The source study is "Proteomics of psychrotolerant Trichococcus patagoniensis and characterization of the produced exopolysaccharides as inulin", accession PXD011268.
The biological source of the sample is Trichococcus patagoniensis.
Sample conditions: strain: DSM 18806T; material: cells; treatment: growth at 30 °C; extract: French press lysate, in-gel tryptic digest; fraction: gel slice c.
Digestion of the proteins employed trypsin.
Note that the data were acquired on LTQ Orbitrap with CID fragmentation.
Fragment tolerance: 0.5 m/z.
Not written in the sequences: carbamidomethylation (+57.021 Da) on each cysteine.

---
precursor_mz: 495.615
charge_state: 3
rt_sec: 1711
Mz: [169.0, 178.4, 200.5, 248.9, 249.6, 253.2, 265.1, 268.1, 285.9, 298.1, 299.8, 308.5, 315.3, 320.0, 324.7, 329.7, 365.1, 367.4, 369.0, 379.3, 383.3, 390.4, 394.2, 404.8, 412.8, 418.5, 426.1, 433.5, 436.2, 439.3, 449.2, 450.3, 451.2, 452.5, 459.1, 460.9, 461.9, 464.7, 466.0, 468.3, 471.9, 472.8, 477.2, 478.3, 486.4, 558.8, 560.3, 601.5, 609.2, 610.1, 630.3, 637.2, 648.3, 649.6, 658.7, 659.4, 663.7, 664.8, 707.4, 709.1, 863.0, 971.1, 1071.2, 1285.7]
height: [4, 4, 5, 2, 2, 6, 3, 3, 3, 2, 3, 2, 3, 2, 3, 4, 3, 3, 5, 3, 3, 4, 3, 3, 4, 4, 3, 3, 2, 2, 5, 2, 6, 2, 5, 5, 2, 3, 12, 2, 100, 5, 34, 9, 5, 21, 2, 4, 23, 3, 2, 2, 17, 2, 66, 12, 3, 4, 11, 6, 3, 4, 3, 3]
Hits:
#1 APVTPWGKPALGYK: 99%
Modified residues: none | Formula: C72H109N17O17 | Monoisotopic mass: 1483.8187 Da | Cleavages seen: 7 of 13 | Species: Trichococcus patagoniensis | Residues the ladder does not order: W6-G7, P9-K14
Interpreted peaks: 471.9 [y13+++]; 658.7 [y12++]; 609.2 [y11++]; 558.8 [y10++]; 648.3 [y6+]; 466.0 [b5+]; 707.4 [y13++]; 709.1 [b7+]; 369.0 [b4+]; 169.0 [b2+]; 268.1 [b3+]